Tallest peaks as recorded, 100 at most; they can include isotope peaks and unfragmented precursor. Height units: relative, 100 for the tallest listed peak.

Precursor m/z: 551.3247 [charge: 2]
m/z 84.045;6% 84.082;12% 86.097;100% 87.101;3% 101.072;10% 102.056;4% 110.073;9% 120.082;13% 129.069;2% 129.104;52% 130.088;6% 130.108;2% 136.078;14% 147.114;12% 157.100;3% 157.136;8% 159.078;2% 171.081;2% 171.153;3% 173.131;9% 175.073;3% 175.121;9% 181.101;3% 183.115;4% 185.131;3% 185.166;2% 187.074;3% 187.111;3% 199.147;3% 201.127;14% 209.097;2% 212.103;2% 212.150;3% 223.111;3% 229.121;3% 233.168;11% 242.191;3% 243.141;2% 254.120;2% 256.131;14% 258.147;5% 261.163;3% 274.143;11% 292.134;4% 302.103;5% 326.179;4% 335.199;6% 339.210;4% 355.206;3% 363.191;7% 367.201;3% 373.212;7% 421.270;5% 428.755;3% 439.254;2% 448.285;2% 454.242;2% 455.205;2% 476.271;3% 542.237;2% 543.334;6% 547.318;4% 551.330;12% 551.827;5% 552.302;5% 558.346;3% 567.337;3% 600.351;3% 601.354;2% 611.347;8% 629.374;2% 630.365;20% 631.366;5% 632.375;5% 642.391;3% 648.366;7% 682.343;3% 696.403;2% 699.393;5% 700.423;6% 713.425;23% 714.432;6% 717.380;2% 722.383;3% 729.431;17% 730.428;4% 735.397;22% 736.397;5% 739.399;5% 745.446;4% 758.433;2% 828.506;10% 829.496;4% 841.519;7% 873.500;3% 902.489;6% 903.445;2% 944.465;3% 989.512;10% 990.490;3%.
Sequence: SSVVVSGTPIR
Match probability: 99%
Modifications: none
Chemical formula: C47H84N14O16
Monoisotopic mass: 1100.6190 Da
Cleavages seen: 7 of 10
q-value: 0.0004
Taxon: Homo sapiens
Measured neutral mass: 1100.635 Da
Identified fragments: 86.097: L/I immonium, 87.101: L/I immonium isotope, 175.073: b2, 175.121: y1, 256.131: b3-H2O, 274.143: b3, 355.206: b4-H2O, 373.212: b4, 543.334: y5, 630.365: y6, 631.366: y6 isotope, 717.380: b8, 729.431: y7, 730.428: y7 isotope, 828.506: y8

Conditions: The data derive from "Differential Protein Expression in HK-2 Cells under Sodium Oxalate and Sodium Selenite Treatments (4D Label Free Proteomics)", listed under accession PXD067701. Species sampled: Homo sapiens. Protease for the digest: trypsin. Instrument: Q Exactive, HCD.